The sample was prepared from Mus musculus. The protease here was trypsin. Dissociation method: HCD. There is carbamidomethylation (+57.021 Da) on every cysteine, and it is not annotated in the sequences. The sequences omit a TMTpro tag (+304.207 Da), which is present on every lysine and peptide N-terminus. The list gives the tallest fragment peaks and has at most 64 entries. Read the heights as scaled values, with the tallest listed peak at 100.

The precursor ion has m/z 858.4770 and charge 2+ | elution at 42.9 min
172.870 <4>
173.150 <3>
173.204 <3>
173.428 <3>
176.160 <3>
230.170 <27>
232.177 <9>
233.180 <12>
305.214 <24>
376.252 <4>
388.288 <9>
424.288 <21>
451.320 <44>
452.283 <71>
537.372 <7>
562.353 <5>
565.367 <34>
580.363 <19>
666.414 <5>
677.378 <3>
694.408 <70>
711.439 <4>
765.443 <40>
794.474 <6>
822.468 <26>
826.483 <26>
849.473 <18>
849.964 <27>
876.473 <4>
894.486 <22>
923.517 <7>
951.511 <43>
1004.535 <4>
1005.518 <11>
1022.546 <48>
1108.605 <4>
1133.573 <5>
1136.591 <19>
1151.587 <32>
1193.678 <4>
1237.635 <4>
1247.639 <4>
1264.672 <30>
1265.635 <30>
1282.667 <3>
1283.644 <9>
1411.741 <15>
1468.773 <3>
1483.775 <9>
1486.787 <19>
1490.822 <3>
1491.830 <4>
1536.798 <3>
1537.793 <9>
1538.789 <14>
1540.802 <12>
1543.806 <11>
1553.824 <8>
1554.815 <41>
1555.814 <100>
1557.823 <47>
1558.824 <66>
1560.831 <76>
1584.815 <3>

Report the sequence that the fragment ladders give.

The precursor m/z of 858.4770 at charge 2+ translates to a neutral mass of 1714.939 Da.

y ladder from the C-terminus, baseline water + proton = 19.018:
y1 451.320: +432.302 = K(+304.21)
y2 580.363: +129.043 = E
y4 765.443: +185.080 = a gap that fits A + N, or G + Q (order open)
y5 894.486: +129.043 = E
y7 1151.587: +257.101 = a gap that fits A + W, or C(+57.02) + P, or E + Q (order open)
y8 1264.672: +113.085 = L/I
Beyond the last y ion, up to the whole peptide (MH+): 451.27 = F with the terminal +304.21

Here is the b series, read from the N-terminus and starting from a proton (1.007):
b1 452.283: +451.276 = F with the terminal +304.21
b2 565.367: +113.084 = L/I
b3 694.408: +129.041 = E
b4 822.468: +128.060 = Q
b5 951.511: +129.043 = E
b6 1022.546: +71.035 = A
b7 1136.591: +114.045 = N
b8 1265.635: +129.044 = E
Gap between the last b ion and the whole peptide (MH+, less water): 432.30 = K(+304.21)

We match the spectrum to FIEQEANEK, calculated mass 1714.939 Da. The masses do not tell L from I, so that choice is not read from the ladders.

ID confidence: 99%
Fragment annotation: y1 +K = 451.320, y2 +E = 580.363, y4 +AN = 765.443, y5 +E = 894.486, y7 +EQ = 1151.587, y8 +I = 1264.672, b1 +F = 452.283, b2 +I = 565.367, b3 +E = 694.408, b4 +Q = 822.468, b5 +E = 951.511, b6 +A = 1022.546, b7 +N = 1136.591, b8 +E = 1265.635, y2-H2O = 562.353, y3-NH3 = 677.378, y5-H2O = 876.473, y7-H2O = 1133.573, b6-H2O = 1004.535, b6-NH3 = 1005.518, a1 = 424.288, a2 = 537.372, a3 = 666.414, a4 = 794.474, a5 = 923.517, a8 = 1237.635, p-H2O++ = 849.473, p-NH3++ = 849.964, intact tag = 305.214